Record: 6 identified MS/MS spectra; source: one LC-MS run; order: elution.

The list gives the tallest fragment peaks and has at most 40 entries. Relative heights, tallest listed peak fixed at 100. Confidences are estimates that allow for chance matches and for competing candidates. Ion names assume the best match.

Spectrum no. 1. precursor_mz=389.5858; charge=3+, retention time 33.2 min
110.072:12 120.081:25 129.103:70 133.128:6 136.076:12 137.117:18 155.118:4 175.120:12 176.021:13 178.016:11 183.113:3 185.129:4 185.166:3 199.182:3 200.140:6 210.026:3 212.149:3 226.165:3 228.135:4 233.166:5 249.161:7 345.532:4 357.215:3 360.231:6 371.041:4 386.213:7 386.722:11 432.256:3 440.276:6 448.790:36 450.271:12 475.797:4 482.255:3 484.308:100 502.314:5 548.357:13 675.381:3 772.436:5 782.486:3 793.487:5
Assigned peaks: 175.120: y1, 448.790: y7++, 484.308: y8++, 548.357: y9++, 200.140: b2, 440.276: b8++, 782.486: y6-NH3, 475.797: y8-NH3++, 183.113: b2-NH3
Proposed peptide: AKAPLRELLR
Estimated probability: 99%
Explained intensity: 40%
Neutral mass: 1165.736 Da
Stretches of unproven order: P4-L8

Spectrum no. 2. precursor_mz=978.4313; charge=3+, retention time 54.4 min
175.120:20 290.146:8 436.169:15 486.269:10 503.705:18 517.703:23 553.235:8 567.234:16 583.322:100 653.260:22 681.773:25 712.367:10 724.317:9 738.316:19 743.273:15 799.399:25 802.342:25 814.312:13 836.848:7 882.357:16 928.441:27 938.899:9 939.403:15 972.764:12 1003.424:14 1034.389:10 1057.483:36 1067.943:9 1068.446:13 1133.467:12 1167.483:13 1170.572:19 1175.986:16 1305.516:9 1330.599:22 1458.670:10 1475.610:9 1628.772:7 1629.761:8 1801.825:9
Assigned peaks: 175.120: y1, 290.146: y2, 486.269: y4, 583.322: y5, 712.367: y6, 799.399: y7, 928.441: y8, 1057.483: y9, 1170.572: y10, 1330.599: y11, 1458.670: y12, 1628.772: y14, 743.273: b5, 814.312: b6, 436.169: b7++, 1034.389: b8, 517.703: b8++, 1133.467: b9, 567.234: b9++, 1305.516: b11, 653.260: b11++, 681.773: b12++, 1475.610: b13, 738.316: b13++, 802.342: b14++, 882.357: b15++, 938.899: b16++, 1003.424: b17++, 1067.943: b18++, 1175.986: b20++, 1167.483: b20-NH3++, 972.764: prec-NH3+++, 939.403: b16++ iso1, 1068.446: b18++ iso1
Proposed peptide: RC(cam)EC(cam)HAGYVGDGLQC(cam)LEESEPPVDR
Estimated probability: 99%
Explained intensity: 91%
Neutral mass: 2932.272 Da
Stretches of unproven order: R1-H5, G10-D11, P22-V23

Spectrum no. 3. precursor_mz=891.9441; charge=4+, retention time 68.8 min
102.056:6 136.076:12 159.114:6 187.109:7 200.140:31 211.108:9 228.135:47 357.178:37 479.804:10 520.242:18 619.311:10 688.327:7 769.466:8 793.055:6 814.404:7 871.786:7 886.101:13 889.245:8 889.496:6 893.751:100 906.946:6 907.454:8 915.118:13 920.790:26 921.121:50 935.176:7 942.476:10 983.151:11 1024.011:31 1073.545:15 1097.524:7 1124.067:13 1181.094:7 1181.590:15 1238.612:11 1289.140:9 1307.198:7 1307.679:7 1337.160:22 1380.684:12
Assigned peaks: 906.946: y15++, 942.476: y16++, 1024.011: y17++, 1073.545: y18++, 1124.067: y19++, 1181.094: y20++, 1337.160: y23++, 1380.684: y24++, 920.790: y24+++, 228.135: b2, 357.178: b3, 520.242: b4, 619.311: b5, 211.108: b2-NH3, 688.327: b6-H2O, 200.140: a2, 159.114: int. VS-CO, 187.109: int. VS, 102.056: E immonium, 136.076: Y immonium, 907.454: y15++ iso1, 921.121: y24+++ iso1, 1181.590: y20++ iso1
Proposed peptide: NLEYVSVSPTNNTVYASVTHSNRETEIWTPR
Estimated probability: 90%
Explained intensity: 63%
Neutral mass: 3563.747 Da
Stretches of unproven order: N1-L2, S6-V7, P9-N11, S17-R31

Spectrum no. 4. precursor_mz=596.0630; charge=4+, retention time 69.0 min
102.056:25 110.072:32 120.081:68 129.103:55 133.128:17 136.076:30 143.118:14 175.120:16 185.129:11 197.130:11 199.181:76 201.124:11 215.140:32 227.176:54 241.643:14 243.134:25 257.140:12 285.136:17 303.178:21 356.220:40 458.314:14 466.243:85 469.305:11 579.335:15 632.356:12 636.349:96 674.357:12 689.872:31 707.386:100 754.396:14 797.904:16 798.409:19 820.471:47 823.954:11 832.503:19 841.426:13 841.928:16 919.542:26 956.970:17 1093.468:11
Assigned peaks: 175.120: y1, 303.178: y2, 466.243: y3, 636.349: y5, 707.386: y6, 820.471: y7, 919.542: y8, 632.356: y11++, 689.872: y12++, 754.396: y13++, 797.904: y14++, 841.426: y15++, 956.970: y18++, 227.176: b2, 356.220: b3, 469.305: b4, 199.181: a2, 185.129: int. IA, 201.124: int. LS, 215.140: int. LE-CO, 243.134: int. LE, 102.056: E immonium, 136.076: Y immonium, 798.409: y14++ iso1, 841.928: y15++ iso1
Proposed peptide: ILELSGSSSEDSEKVIAGLYQR
Estimated probability: 99%
Explained intensity: 72%
Neutral mass: 2380.223 Da
Stretches of unproven order: S5-S7, S12-K14, G18-L19

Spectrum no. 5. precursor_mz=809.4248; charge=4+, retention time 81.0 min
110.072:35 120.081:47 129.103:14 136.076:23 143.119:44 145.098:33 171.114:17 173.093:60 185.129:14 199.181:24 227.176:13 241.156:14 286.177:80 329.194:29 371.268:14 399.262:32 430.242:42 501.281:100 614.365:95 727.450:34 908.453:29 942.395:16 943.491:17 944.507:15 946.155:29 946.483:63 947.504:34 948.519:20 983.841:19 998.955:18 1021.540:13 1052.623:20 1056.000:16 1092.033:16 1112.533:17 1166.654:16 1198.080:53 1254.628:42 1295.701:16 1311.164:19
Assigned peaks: 329.194: y3, 430.242: y4, 501.281: y5, 614.365: y6, 727.450: y7, 1052.623: y10, 1166.654: y11, 1295.701: y12, 908.453: y25+++, 946.155: y26+++, 983.841: y27+++, 1021.540: y28+++, 173.093: b2, 286.177: b3, 399.262: b4, 1092.033: b20++, 1198.080: b22++, 1254.628: b23++, 1311.164: b24++, 145.098: a2, 371.268: a4, 143.119: int. LG-CO, 171.114: int. LG, 185.129: int. AL, 199.181: int. LI-CO, 227.176: int. LI, 110.072: H immonium, 120.081: F immonium, 946.483: y26+++ iso1
Proposed peptide: TALILGGDRMEDQFAALHENPDIIIATPGR
Estimated probability: 90%
Explained intensity: 84%
Neutral mass: 3233.670 Da
Stretches of unproven order: T1-A2, G6-H18, P21-D22, P28-R30

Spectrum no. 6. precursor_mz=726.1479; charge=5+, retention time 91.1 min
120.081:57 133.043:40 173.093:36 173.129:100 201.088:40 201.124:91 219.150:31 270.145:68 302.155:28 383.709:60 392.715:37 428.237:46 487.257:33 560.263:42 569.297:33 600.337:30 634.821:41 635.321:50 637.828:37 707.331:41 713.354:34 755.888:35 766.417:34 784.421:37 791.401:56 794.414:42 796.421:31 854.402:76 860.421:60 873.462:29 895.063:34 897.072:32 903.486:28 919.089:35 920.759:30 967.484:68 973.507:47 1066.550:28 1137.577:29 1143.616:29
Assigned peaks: 560.263: y4, 707.331: y5, 854.402: y6, 967.484: y7, 1066.550: y8, 1137.577: y9, 569.297: y9++, 634.821: y10++, 755.888: y12++, 791.401: y13++, 895.063: y24+++, 201.124: b2, 600.337: b6, 873.462: b9, 903.486: y7-CH4SO, 270.145: b3-H2O, 784.421: b8-H2O, 173.129: a2, 173.093: int. AT, 201.088: int. AE, 302.155: int. MAV, 120.081: F immonium, 133.043: C(cam) immonium, 635.321: y10++ iso1
Proposed peptide: ISSIQATTAAGSGHPTSC(cam)C(cam)SAAEIMAVLFFHTM(ox)R
Estimated probability: 90%
Explained intensity: 64%
Neutral mass: 3625.703 Da
Stretches of unproven order: I1-S2, S3-A6, T7-A9, G11-A21, E23-I24, H31-R34

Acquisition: The sample derives from Homo sapiens. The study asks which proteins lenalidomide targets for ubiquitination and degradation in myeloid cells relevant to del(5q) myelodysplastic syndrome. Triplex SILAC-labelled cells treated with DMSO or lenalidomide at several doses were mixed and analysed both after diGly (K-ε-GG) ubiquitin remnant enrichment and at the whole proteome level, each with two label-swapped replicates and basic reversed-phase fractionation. The sample: extract: whole proteome; method: triplex SILAC (light/medium/heavy), basic reversed-phase fractionation, Q Exactive; silac mix: light DMSO, medium lenalidomide 1 uM, heavy lenalidomide 10 uM; fraction: 13. Protein cleavage by trypsin. Fragmentation technique: HCD.